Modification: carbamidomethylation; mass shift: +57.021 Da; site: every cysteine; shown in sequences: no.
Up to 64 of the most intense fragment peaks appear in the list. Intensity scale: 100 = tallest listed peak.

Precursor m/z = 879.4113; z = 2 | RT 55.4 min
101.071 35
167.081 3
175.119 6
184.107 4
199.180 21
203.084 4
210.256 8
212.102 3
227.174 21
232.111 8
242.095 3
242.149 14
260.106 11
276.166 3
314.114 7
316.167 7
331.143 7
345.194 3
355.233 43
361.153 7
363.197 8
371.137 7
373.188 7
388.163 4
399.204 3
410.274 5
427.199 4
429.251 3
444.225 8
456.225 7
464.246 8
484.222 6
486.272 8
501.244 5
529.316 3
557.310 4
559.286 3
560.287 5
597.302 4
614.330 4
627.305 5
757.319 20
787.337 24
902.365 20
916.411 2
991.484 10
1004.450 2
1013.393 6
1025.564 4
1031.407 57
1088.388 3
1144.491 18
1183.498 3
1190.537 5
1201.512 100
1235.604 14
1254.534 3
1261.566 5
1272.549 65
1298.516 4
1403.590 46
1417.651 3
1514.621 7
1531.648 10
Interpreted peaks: 1201.512 (y(10)), 1272.549 (y(11)), 1031.407 (y(8)), 1403.590 (y(12)), 355.233 (b(3)), 101.071 (imm. Q), 787.337 (y(6)), 199.180 (a(2)), 227.174 (b(2)), 902.365 (y(7)), 757.319 (y(13)-H2O^2), 1144.491 (y(9)), 242.149 (internal LQ), 260.106 (internal QM), 1531.648 (y(13)), 232.111 (internal QM-CO), 363.197 (y(3)), 486.272 (b(4)), 464.246 (y(4)), 444.225 (internal LQMA), 331.143 (internal QMA), 1514.621 (y(13)-NH3), 373.188 (internal LQM), 175.119 (y(1)), 1013.393 (y(8)-H2O), 627.305 (y(5)), 614.330 (b(6)), 557.310 (b(5)), 388.163 (internal QMAG), 203.084 (internal MA), 597.302 (b(6)-NH3), 1183.498 (y(10)-H2O), 1254.534 (y(11)-H2O), 276.166 (y(2)), 529.316 (a(5))
ID: LLQMAGIEDCYTSTR (prob. 0.99)
Calculated monoisotopic mass: 1756.8124 Da | Share of listed intensity explained: 81% | Protein: Small ribosomal subunit protein uS5 (LOC116291172, A0A6P8HCJ6) | Position in protein: 197-211 | Neutral mass: 1756.808 Da | Order not shown by the fragments: none

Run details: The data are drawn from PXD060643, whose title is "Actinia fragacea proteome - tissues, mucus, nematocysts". The sample was obtained from Actinia fragacea. The sample: material: nematocysts; extract: SDT buffer protein extract, trypsin digest. Cleaved with trypsin. Acquisition instrument: Q Exactive HF.